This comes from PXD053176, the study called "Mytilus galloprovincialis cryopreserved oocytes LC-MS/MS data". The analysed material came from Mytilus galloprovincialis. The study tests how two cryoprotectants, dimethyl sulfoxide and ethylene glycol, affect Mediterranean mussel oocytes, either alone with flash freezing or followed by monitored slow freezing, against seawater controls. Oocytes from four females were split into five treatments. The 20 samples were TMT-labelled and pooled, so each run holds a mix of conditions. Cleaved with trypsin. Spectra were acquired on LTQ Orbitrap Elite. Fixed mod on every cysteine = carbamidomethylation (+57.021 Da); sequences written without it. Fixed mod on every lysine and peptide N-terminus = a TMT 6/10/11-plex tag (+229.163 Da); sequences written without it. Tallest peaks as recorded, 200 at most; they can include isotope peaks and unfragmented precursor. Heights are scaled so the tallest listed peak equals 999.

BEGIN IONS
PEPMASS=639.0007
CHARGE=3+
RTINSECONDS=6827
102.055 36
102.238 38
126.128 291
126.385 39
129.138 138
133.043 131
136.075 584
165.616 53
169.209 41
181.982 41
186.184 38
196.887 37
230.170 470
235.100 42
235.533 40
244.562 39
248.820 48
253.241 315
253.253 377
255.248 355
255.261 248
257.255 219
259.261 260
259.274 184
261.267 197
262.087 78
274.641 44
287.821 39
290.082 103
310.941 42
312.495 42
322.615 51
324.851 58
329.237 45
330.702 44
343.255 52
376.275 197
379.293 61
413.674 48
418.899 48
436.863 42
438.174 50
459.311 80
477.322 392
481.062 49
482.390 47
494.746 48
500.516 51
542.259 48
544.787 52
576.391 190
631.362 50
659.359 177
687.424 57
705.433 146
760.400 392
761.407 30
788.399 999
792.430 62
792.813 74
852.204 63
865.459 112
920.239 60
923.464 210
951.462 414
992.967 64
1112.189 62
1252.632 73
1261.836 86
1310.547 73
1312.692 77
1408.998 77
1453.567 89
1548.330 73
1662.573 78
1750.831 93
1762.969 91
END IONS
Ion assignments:
| m/z | ion |
|---|---|
| 376.275 | y1+ |
| 477.322 | y2+ |
| 576.391 | y3+ |
| 705.433 | y4+ |
| 865.459 | y5+ |
| 343.255 | b1+ |
| 659.359 | b5+ |
| 788.399 | b6+ |
| 951.462 | b7+ |
| 459.311 | y2-H2O+ |
| 687.424 | y4-H2O+ |
| 631.362 | a5+ |
| 760.400 | a6+ |
| 923.464 | a7+ |
| 102.055 | immonium E |
| 133.043 | immonium C(cam) |
| 136.075 | immonium Y |
| 230.170 | whole tag |
| 126.128 | reporter |
| 129.138 | reporter |
| 761.407 | a6+ 13C |
Top candidate: LSDGGEYVCEVTK
How sure: 99%
Competing matches: none found
Elemental formula: C77[13C]8H137N17[15N]2O28S; Monoisotopic mass: 1913.9810 Da; Matched intensity: 51%; Backbone bonds with an ion: 9 of 12; Precursor neutral mass: 1913.980 Da